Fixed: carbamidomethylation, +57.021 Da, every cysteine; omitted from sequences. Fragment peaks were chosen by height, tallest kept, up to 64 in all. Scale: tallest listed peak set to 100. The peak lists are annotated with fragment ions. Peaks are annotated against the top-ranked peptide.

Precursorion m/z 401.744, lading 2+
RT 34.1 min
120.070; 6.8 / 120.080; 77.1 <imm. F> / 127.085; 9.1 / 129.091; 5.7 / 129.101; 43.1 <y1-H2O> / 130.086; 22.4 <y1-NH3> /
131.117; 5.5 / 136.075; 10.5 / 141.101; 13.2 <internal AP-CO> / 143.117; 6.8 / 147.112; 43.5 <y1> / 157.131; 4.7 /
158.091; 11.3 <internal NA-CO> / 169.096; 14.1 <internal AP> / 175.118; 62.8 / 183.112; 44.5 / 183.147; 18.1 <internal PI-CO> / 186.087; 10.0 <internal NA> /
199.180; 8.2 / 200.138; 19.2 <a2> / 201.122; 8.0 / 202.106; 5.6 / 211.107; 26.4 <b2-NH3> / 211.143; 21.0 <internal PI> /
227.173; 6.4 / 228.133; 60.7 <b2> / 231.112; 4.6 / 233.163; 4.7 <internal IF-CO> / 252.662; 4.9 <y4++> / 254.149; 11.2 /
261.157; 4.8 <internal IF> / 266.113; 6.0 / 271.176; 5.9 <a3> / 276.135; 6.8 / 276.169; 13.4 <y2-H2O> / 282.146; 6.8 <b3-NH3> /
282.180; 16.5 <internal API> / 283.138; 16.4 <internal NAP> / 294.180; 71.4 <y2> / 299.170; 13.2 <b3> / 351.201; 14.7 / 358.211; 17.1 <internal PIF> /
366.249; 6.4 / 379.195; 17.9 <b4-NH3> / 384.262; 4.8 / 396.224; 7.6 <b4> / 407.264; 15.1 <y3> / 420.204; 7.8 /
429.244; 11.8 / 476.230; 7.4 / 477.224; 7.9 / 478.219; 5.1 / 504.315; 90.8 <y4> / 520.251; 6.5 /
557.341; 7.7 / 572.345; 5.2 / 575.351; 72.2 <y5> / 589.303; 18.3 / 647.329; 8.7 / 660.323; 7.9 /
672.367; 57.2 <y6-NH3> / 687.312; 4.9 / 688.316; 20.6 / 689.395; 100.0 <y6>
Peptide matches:
1. LNAPIFK	99%
Molecular formula: C39H63N9O9 | Intensity explained: 72% | Cleavages seen: 6 of 6 | Source protein: phospholipase A2 (ipla-3, G5EGD6) | Organism: Caenorhabditis elegans | Precursor neutral mass: 801.473 Da | Order not fixed by the main ion series: none

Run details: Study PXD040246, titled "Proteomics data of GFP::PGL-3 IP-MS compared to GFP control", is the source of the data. Species: Caenorhabditis elegans. Experimental condition: material: embryos; treatment: heat stress (26 °C); extract: GFP-Trap immunoprecipitation. Digestion protease: trypsin. How were the spectra acquired? On Orbitrap Exploris 480, using HCD.